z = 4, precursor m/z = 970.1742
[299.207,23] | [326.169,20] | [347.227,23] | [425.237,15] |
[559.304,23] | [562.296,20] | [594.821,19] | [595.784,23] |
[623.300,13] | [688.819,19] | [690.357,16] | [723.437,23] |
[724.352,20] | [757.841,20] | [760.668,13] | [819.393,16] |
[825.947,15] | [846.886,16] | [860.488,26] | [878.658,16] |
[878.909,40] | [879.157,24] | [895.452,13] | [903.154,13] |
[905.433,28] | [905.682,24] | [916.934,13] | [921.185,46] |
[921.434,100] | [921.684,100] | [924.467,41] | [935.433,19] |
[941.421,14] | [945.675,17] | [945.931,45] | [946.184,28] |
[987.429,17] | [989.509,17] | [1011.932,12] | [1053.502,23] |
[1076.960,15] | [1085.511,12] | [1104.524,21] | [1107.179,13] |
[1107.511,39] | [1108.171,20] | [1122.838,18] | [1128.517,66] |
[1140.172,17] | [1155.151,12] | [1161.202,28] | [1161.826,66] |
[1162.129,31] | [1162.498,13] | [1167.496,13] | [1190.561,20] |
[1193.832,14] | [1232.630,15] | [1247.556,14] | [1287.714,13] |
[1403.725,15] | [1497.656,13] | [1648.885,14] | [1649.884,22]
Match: VAKPDLVHQEAVDKEES(ph)YES(ph)SGEHESLTM(ox)ESLK 0.20; or VAKPDLVHQEAVDKEES(ph)YESS(ph)GEHESLTM(ox)ESLK 0.20; or VAKPDLVHQEAVDKEESYES(ph)S(ph)GEHESLTM(ox)ESLK 0.15; or VAKPDLVHQEAVDKEES(ph)Y(ph)ESSGEHESLTM(ox)ESLK 0.15
Neutral mass: 3876.668 Da
Explained peaks for the first candidate:
b3	299.207
int. PDL	326.169
y3	347.227
int. PDLV	425.237
b10^2	559.304
int. PDLVH	562.296
b11^2	594.821
y10^2	595.784
y5	623.300
y12^2	688.819
int. PDLVHQ	690.357
b7	723.437
y6	724.352
b8	860.488
y8	924.467
precursor-H3PO4^4	945.675
precursor-H3PO4^4 13C	945.931
precursor-H3PO4^4 13C2	946.184
y9-CH4SO	989.509
y9	1053.502
y10	1190.561
y30^3	1193.832
b12	1287.714

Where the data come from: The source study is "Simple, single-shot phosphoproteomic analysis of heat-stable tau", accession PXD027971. The study covers Macaca mulatta and Rattus norvegicus. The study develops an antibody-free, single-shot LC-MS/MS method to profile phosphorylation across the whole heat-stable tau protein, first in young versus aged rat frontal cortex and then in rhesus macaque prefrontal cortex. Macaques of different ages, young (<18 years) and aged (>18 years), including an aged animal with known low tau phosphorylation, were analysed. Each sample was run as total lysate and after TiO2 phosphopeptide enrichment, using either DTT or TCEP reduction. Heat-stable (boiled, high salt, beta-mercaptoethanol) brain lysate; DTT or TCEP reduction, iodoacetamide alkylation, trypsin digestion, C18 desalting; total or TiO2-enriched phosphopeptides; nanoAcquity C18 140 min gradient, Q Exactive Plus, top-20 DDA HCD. Conditions of this sample: material: dorsolateral prefrontal cortex; time: 19.5 years of age; age group: aged, low tau phosphorylation; extract: heat-stable fraction, TiO2 phosphopeptide enrichment. Proteolysis was carried out with trypsin.